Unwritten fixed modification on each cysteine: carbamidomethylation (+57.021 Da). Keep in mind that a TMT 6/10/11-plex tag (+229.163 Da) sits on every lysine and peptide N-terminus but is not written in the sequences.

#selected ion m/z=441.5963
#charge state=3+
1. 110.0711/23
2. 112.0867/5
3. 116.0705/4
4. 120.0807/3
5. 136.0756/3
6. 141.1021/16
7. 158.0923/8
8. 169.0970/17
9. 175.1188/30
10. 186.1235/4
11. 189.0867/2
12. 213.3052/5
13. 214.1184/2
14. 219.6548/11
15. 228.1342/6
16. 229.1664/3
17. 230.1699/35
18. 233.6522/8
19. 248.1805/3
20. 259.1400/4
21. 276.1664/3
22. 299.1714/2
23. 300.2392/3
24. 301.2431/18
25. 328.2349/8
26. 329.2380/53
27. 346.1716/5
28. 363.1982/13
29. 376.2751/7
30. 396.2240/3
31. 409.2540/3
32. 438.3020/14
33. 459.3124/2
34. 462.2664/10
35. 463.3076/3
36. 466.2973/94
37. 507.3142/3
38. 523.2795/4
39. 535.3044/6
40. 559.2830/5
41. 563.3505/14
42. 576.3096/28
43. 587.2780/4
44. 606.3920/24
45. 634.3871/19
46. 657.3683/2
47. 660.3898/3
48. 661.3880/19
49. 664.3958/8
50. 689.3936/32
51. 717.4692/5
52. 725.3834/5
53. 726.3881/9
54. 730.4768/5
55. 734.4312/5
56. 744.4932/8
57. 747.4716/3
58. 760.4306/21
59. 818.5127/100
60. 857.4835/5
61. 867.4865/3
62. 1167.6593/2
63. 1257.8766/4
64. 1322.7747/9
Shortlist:
#1 VHPALNVSTR 99%
Mods: only the fixed ones
Calculated mass: 1321.7669 Da
Bonds covered: 9 of 9
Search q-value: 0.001
From protein: Geranylgeranyl transferase type-1 subunit beta (PGGT1B, P53609)
Position in protein: 340-349
Organism: Homo sapiens
Observed mass: 1321.767 Da
Peak identities:
  175.1188 y1
  276.1664 y2
  363.1982 y3
  462.2664 y4
  576.3096 y5
  689.3936 y6
  760.4306 y7
  857.4835 y8
  329.2380 b1
  466.2973 b2
  233.6522 b2²⁺
  563.3505 b3
  634.3871 b4
  747.4716 b5
  158.0923 y1-NH3
  259.1400 y2-NH3
  346.1716 y3-NH3
  559.2830 y5-NH3
  301.2431 a1
  438.3020 a2
  606.3920 a4
  1322.7747 precursor
  141.1021 int PA-CO
  169.0970 int PA
  186.1235 int NV-CO
  189.0867 int ST
  214.1184 int NV
  228.1342 int LN
  299.1714 int ALN
  396.2240 int PALN
  110.0711 Imm-H
  112.0867 Imm-R-NH3
  230.1699 cleaved tag

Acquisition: The sample material stems from Homo sapiens. Conditions of this sample: material: esophageal biopsy; multiplexed: Barrett's esophagus, paired adjacent normal and non-Barrett's control biopsies. Proteins were proteolysed with trypsin. Data were collected on Q Exactive HF-X. Fragment peaks have been charge-reduced to 1+ wherever their charge could be determined.